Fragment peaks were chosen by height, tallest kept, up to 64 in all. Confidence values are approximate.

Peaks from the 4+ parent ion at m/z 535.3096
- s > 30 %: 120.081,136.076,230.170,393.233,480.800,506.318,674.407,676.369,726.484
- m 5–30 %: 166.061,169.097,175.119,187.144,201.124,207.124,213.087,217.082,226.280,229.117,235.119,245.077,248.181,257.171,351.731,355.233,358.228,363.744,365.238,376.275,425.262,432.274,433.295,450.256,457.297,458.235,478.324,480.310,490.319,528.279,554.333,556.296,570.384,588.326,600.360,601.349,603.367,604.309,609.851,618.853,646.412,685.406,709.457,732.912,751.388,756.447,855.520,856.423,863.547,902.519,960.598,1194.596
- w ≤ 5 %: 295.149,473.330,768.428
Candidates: {"[TMT6plex]-YLPALDEFPHPPK[TMT6plex]R": "almost certain, 99%"}
Chemical formula: C96[13C]8H158N22[15N]2O24
Calculated mass: 2137.2090 Da
Precursor mass error: +0.1 ppm
Explained intensity: 71%
Bonds covered: 11 of 13
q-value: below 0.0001
Source protein: Gem-associated protein 4 (GEMIN4, P57678)
Protein positions: 189-202
Organism: Homo sapiens
Observed mass: 2137.209 Da
Residues whose order the peaks leave open: P11-K13
Peaks accounted for:
imm. F	120.081
imm. Y	136.076
int PA	169.097
y1	175.119
int LD-CO	201.124
int PH-CO	207.124
int DE-CO	217.082
int LD	229.117
tag ion	230.170
int PH	235.119
int DE	245.077
y4-NH3++	355.233
y4++	363.744
a1	365.238
b1	393.233
y5++	432.274
a2	478.324
y6++	480.800
b2	506.318
y7++	554.333
b3	603.367
y8-H2O++	609.851
y8++	618.853
a4	646.412
b4	674.407
y9++	676.369
y4-NH3	709.457
y4	726.484
y10++	732.912
y11++	768.428
y5	863.547
b6	902.519
y6	960.598

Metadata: Taxon: Homo sapiens. Conditions of this sample: strain: SaOS-2; material: osteosarcoma cells; tmt mix: MST4 overexpression and empty vector control, three replicates each. Proteolytic enzyme: trypsin. Instrument: Orbitrap Fusion, HCD.